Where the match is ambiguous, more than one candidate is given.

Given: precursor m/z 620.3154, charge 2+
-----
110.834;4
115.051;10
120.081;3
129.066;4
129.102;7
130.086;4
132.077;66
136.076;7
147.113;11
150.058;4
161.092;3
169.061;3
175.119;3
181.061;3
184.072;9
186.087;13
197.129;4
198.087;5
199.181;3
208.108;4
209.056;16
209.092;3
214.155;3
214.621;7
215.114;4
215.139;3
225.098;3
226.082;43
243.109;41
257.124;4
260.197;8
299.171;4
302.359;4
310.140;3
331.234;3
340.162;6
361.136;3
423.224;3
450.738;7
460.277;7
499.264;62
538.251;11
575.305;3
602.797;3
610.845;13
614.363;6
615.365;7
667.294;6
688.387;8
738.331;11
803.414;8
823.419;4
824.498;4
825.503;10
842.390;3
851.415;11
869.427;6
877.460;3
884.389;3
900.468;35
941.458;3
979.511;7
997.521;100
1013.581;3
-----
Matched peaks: 147.113 (y1 +K) | 260.197 (y2 +L) | 331.234 (y3 +A) | 460.277 (y4 +E) | 575.305 (y5 +D) | 688.387 (y6 +L) | 803.414 (y7 +D) | 900.468 (y8 +P) | 450.738 (y8 2+) | 997.521 (y9 +P) | 499.264 (y9 2+) | 243.109 (b2 +NQ) | 340.162 (b3 +P) | 129.102 (y1-H2O) | 130.086 (y1-NH3) | 979.511 (y9-H2O) | 225.098 (b2-H2O) | 226.082 (b2-NH3) | 215.114 (a2) | 310.140 (int. PPD) | 423.224 (int. PPDL) | 538.251 (int. PPDLD) | 667.294 (int. PPDLDE)
Leading candidate: NQPPDLDEALK
Match probability: 99%
Chemical formula: C53H86N14O20
Precursor error: +1.6 ppm
Bonds covered: 9 of 10
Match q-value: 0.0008
Source protein: Protein HflK (hflK, A0A378K252)
Residues: 17-27
Observed mass: 1238.616 Da

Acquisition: Taxonomy: Legionella pneumophila. Protein cleavage by trypsin. Setup: Q Exactive, HCD.